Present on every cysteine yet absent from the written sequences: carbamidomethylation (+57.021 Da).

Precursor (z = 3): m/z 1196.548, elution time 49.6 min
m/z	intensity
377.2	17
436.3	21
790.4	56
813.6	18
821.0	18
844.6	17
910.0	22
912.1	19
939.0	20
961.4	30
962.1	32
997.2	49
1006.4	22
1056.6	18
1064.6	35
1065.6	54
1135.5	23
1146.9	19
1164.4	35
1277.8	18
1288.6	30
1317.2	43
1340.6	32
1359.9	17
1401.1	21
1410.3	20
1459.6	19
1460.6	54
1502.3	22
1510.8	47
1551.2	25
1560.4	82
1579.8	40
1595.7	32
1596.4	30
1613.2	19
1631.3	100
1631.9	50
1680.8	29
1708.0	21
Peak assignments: 377.2 is y3, 1064.6 is y9, 1459.6 is y28 2+, 1595.7 is y31 2+, 1340.6 is b28-H2O 2+, 961.4 is b19-NH3 2+ or b19-H2O 2+
First choice: NNVAAVTTWGDDTHSVNVGAPSSGSVSSNNWVDDK
Assignment confidence: 60%
Other candidates: another sequence or form [40%]

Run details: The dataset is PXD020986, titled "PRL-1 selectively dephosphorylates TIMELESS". Sample source (organism): Drosophila melanogaster. Sample conditions: strain: S2; material: cells, immunoprecipitated gel band. Digested with trypsin. The spectra come from LTQ Orbitrap Elite, and fragmentation was by CID. The fragment scans are low resolution (about ±0.5 m/z).